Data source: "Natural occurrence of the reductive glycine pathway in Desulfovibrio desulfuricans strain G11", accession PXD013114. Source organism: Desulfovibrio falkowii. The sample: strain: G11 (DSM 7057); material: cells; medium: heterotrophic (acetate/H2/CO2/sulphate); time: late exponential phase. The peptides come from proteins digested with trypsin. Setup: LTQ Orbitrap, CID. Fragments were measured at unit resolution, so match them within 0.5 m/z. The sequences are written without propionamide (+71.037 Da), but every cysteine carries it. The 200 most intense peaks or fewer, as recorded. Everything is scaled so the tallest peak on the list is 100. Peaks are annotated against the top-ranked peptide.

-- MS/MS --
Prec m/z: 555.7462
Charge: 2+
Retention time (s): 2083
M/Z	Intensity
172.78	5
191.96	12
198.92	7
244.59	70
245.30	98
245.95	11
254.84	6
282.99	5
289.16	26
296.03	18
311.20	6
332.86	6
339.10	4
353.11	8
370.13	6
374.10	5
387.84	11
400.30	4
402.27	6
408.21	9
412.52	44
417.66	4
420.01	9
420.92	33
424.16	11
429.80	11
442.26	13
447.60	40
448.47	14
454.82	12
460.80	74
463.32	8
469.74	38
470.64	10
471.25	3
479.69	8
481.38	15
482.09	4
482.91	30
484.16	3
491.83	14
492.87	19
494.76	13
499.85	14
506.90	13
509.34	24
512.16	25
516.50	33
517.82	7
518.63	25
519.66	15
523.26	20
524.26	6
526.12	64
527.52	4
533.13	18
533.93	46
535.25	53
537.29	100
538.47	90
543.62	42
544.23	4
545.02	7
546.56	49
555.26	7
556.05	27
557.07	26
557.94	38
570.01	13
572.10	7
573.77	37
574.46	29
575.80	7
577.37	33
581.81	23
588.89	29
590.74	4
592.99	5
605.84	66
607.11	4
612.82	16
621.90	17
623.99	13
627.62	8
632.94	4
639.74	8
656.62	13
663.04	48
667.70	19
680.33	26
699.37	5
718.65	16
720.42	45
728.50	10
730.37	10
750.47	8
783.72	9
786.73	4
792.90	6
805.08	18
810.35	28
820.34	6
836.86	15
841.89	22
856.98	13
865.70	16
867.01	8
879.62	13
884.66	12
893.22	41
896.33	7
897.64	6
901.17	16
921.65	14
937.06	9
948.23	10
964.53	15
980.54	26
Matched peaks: 289.16 y3 +AAK | 535.25 y5 +DM | 663.04 y6 +Q | 810.35 y7 +F | 469.74 y8(2+) +Q | 893.22 b8 | 282.99 b3-H2O | 420.01 y4 or a4 | 546.56 precursor-H2O(2+)
Best candidate: GDQFQDMAAK - 99%
Chemical formula: C46H71N13O17S; Mass error: -3.0 ppm; Intensity explained: 13%; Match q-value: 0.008; Observed mass: 1109.478 Da; Stretches of unproven order: G1-D2, D6-M7, A9-K10